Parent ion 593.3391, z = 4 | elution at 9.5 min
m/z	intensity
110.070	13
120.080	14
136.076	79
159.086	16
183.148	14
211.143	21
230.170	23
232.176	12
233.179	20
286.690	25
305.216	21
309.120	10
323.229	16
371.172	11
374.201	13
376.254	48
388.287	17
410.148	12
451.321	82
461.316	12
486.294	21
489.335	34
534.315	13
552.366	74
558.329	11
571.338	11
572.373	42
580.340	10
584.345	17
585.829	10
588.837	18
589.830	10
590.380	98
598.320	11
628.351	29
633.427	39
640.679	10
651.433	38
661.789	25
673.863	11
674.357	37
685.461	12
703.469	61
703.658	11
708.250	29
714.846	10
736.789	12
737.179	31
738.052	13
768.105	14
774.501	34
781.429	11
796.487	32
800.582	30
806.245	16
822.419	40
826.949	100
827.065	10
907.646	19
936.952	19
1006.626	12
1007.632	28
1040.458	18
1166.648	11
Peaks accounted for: nothing assigned
Top hit: unidentified

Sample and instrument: Source species: Homo sapiens. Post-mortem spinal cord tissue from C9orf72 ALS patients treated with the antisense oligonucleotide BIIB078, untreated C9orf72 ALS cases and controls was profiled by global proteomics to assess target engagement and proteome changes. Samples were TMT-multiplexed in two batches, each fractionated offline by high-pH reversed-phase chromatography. Conditions of this sample: run type: fraction series; material: spinal cord tissue; extract: high-pH reversed-phase peptide fraction; fraction: 25. Digest: trypsin. The mass spectrometer used was Orbitrap Astral, with HCD as the fragmentation method.